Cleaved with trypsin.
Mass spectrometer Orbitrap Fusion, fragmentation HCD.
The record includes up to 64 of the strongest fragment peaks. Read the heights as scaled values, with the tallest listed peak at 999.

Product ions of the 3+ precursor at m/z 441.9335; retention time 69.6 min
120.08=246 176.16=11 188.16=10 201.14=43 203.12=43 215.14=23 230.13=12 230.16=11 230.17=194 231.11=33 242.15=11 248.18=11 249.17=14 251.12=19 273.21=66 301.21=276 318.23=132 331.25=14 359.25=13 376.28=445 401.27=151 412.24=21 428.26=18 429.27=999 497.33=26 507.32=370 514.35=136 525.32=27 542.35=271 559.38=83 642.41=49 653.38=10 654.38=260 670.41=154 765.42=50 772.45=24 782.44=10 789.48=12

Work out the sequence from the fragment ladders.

The 3+ precursor at m/z 441.9335 corresponds to a neutral mass of 1322.779 Da.

Reading from the C-terminal end, the y series starts at water plus a proton (19.018):
y1 376.28: +357.26 = K(+229.16)
y2 507.32: +131.04 = M
y3 654.38: +147.06 = F
y4 782.44: +128.06 = Q
From the end of the y ladder to the whole peptide (MH+): 541.35 = tentatively R + R, after taking off the terminal +229.16

b ions read from the N-terminal end; the starting point is a proton (1.007):
b1 301.21: +300.20 = A with the terminal +229.16
b2 429.27: +128.06 = Q
b3 542.35: +113.08 = L/I
b4 670.41: +128.06 = Q
Whole peptide (MH+, less water) minus the last b ion: 635.37 = a gap, not read here

The matching peptide is [TMT6plex]-AQLQFMK[TMT6plex]; 1322.779 Da is its calculated mass. The steps do not tell L from I, so the letters chosen there are not shown by the ladders.

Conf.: very strong
Peak labels: b2 at 429.27, y1 at 376.28, y2 at 507.32, b1 at 301.21, b3 at 542.35, y3 at 654.38, Imm-F at 120.08, cleaved tag at 230.17, b4 at 670.41, a2 at 401.27, a3 at 514.35, a1 at 273.21, y4-NH3 at 765.42, a4 at 642.41, b3-NH3 at 525.32, b2-NH3 at 412.24, y1-NH3 at 359.25, QL internal at 242.15, y4 at 782.44, b4-NH3 at 653.38